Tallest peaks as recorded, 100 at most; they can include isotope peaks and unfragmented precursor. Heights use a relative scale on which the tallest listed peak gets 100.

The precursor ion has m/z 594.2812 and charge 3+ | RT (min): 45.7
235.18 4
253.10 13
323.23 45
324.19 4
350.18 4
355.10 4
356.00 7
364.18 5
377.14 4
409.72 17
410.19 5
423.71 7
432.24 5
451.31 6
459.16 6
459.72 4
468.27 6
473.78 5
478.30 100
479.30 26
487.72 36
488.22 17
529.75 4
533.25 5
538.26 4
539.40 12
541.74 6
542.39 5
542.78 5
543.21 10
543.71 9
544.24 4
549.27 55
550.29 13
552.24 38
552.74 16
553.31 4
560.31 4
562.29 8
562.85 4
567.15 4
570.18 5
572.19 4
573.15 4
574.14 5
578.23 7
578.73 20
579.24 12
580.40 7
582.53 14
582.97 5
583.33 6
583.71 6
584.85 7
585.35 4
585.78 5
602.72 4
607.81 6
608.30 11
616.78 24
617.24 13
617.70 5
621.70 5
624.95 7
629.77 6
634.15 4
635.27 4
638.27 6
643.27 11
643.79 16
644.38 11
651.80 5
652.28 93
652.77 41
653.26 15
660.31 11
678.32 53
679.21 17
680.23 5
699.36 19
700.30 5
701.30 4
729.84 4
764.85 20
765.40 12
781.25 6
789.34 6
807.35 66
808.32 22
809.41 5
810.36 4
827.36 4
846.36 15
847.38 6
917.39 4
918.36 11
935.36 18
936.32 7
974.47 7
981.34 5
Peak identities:
ion	m/z
y(2)	253.10
y(4)	478.30
y(5)	549.27
y(6)	678.32
y(7)	807.35
y(8)	935.36
y(9)++	541.74
y(10)++	621.70
b(2)	539.40
b(3)	699.36
b(4)	846.36
b(5)	974.47
b(5)++	487.72
b(6)++	552.24
b(7)++	616.78
b(8)++	652.28
b(10)++	764.85
y(3)-NH3	364.18
y(6)-H2O	660.31
y(8)-NH3	918.36
b(6)-H2O++	543.21
b(8)-H2O++	643.27
y(4) isotope	479.30
y(5) isotope	550.29
y(6) isotope	679.21
b(3) isotope	700.30
y(7) isotope	808.32
b(4) isotope	847.38
y(8) isotope	936.32
Sequences that fit:
- (+304.21)-FSC(+57.02)FQEEAPQPH [0.99]
Mods: a TMTpro tag on the N-terminus and carbamidomethylation on C3
Mass error: +0.4 ppm
Explained intensity: 57%
Bond coverage: 8 of 11
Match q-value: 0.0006
Protein's organism: Macaca mulatta
Residues whose order the peaks leave open: F1-S2, P9-Q10, P11-H12

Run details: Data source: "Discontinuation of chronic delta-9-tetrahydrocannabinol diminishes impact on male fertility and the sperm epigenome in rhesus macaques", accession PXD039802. The biological source of the sample is Macaca mulatta. Sample details: run type: fraction series; material: seminal fluid; mixed conditions: pre-THC, moderate THC, heavy THC and post-discontinuation samples plus pooled reference. Enzyme used for proteolysis: trypsin. Acquisition was done on Orbitrap Fusion. The fragment scans are low resolution (about ±0.5 m/z).